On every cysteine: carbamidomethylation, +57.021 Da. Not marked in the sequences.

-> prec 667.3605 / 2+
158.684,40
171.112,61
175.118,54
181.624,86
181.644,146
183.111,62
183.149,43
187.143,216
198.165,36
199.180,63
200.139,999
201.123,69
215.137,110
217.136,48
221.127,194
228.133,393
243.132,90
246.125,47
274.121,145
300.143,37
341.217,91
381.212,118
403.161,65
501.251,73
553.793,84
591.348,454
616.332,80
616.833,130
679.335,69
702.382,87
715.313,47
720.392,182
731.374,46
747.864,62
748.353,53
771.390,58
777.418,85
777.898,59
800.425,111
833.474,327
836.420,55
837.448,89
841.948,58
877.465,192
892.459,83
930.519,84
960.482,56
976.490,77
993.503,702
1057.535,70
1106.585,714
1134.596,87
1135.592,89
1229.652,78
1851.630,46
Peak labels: 381.212 -> y3 +SFK, 591.348 -> y5 +PI, 720.392 -> y6 +E, 833.474 -> y7 +L, 993.503 -> y8 +C, 1106.585 -> y9 +I, 553.793 -> y9(2+), 228.133 -> b2 +NI, 341.217 -> b3 +I, 501.251 -> b4 +C, 702.382 -> y6-18, 200.139 -> a2, 183.111 -> internal IS-18, 201.123 -> internal IS, 215.137 -> internal LE-28, 243.132 -> internal LE, 246.125 -> internal IC-28, 274.121 -> internal IC, 403.161 -> internal CLE
Sequence: NIICLEPISFK
Estimated confidence: 0.99
Lower-ranked matches: none close
Modifications: only the fixed ones; Mass error: -3.5 ppm; Matched intensity: 63%; Protein: Ubiquitin carboxyl-terminal hydrolase 4 (DOA4, P32571); Taxon: Saccharomyces cerevisiae

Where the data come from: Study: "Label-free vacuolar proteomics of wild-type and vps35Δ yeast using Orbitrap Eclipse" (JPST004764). Source species: Saccharomyces cerevisiae. Recorded for this sample: strain: BY4741; material: isolated vacuoles; genotype: vps35 deletion; time: stationary phase. Proteins were digested with trypsin. Spectra were recorded on Orbitrap Eclipse using HCD fragmentation.